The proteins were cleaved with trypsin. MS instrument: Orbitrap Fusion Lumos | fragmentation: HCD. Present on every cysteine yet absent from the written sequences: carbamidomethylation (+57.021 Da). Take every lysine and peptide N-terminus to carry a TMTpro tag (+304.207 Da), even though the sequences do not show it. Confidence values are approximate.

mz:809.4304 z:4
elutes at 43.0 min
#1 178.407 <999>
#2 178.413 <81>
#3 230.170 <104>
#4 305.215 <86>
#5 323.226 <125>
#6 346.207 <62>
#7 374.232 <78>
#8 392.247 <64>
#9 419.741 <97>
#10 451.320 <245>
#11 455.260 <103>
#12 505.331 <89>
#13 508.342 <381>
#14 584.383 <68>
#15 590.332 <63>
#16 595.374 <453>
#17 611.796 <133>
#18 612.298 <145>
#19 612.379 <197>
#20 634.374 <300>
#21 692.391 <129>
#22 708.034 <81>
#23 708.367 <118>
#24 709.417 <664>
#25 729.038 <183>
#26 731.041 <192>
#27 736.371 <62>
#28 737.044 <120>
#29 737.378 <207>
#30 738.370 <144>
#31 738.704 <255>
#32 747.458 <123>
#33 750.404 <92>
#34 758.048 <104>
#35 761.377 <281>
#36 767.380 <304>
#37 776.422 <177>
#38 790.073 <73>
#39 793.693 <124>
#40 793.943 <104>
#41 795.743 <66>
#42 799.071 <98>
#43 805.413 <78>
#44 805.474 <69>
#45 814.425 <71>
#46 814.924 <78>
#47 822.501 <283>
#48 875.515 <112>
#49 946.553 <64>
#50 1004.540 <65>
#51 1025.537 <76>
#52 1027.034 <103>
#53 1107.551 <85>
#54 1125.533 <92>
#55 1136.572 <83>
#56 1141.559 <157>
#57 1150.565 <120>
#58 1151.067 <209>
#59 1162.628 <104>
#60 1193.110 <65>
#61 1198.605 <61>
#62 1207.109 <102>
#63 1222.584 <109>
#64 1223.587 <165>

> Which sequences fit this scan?
SIELQATDGHDRPLTNCSIINSGK, probability 99%

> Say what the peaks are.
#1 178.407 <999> [none]
#2 178.413 <81> [none]
#3 230.170 <104> [none]
#4 305.215 <86> [whole tag]
#5 323.226 <125> [none]
#6 346.207 <62> [y4-18^2]
#7 374.232 <78> [none]
#8 392.247 <64> [b1]
#9 419.741 <97> [none]
#10 451.320 <245> [y1]
#11 455.260 <103> [none]
#12 505.331 <89> [b2]
#13 508.342 <381> [y2]
#14 584.383 <68> [none]
#15 590.332 <63> [none]
#16 595.374 <453> [y3]
#17 611.796 <133> [none]
#18 612.298 <145> [none]
#19 612.379 <197> [none]
#20 634.374 <300> [b3]
#21 692.391 <129> [y4-17]
#22 708.034 <81> [none]
#23 708.367 <118> [none]
#24 709.417 <664> [y4]
#25 729.038 <183> [none]
#26 731.041 <192> [none]
#27 736.371 <62> [b11^2]
#28 737.044 <120> [none]
#29 737.378 <207> [none]
#30 738.370 <144> [b17^3]
#31 738.704 <255> [b17^3 13C]
#32 747.458 <123> [b4]
#33 750.404 <92> [none]
#34 758.048 <104> [none]
#35 761.377 <281> [none]
#36 767.380 <304> [b18^3]
#37 776.422 <177> [none]
#38 790.073 <73> [none]
#39 793.693 <124> [none]
#40 793.943 <104> [none]
#41 795.743 <66> [none]
#42 799.071 <98> [none]
#43 805.413 <78> [b12-18^2]
#44 805.474 <69> [y5-17]
#45 814.425 <71> [b12^2]
#46 814.924 <78> [b12^2 13C]
#47 822.501 <283> [y5]
#48 875.515 <112> [b5]
#49 946.553 <64> [b6]
#50 1004.540 <65> [none]
#51 1025.537 <76> [none]
#52 1027.034 <103> [b16^2]
#53 1107.551 <85> [none]
#54 1125.533 <92> [none]
#55 1136.572 <83> [y18-17^2]
#56 1141.559 <157> [b18-18^2]
#57 1150.565 <120> [b18^2]
#58 1151.067 <209> [b18^2 13C]
#59 1162.628 <104> [b8]
#60 1193.110 <65> [none]
#61 1198.605 <61> [b19-17^2]
#62 1207.109 <102> [b19^2]
#63 1222.584 <109> [none]
#64 1223.587 <165> [none]

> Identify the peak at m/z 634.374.
The ion observed at m/z 634.374 is b3. It represents the first 3 residues (SIE), charge 1+.

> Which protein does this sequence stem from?
Peptidyl-prolyl cis-trans isomerase C (PPIC, P45877), residues 175 to 198.

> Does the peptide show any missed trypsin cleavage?
Missed sites: 0.